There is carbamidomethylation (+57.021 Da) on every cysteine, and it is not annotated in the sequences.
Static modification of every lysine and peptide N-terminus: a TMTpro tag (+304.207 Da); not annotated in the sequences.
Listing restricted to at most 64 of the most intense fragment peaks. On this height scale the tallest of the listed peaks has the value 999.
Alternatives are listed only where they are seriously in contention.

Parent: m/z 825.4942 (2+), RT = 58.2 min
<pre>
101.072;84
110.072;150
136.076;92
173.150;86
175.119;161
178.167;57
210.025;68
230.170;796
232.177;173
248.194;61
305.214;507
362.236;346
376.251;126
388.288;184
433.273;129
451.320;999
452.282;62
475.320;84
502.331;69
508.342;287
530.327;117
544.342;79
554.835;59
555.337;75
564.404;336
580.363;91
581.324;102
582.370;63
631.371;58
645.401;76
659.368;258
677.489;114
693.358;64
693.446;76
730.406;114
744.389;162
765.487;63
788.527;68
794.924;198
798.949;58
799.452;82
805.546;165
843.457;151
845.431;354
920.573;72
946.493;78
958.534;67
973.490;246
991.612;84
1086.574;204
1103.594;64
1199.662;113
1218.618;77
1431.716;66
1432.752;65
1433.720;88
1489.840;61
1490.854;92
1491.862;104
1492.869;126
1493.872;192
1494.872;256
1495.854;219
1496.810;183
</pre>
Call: GPAEADQLLK
Reliability: very strong
Modifications: only the fixed ones | Cleavages seen: 8 of 9 | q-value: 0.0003 | Precursor neutral mass: 1648.974 Da | Order not shown by the fragments: P2-A3
Ions assigned:
- y1, 451.320
- intact tag, 305.214
- b6, 845.431
- b1, 362.236
- y2, 564.404
- b4, 659.368
- b7, 973.490
- b8, 1086.574
- y4, 805.546
- b3, 530.327
- y3, 677.489
- b5, 730.406
- b9, 1199.662
- y6, 991.612
- immonium Q, 101.072
- y5, 920.573
- a3, 502.331
- y4-NH3, 788.527
- y5-NH3++, 452.282
- a4, 631.371

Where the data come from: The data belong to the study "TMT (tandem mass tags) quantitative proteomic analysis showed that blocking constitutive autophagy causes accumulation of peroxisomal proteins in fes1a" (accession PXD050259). Organism(s): Arabidopsis thaliana. Sample details: material: seedlings; medium: MS solid medium. Protease for the digest: trypsin. These are HCD spectra acquired on Q Exactive HF.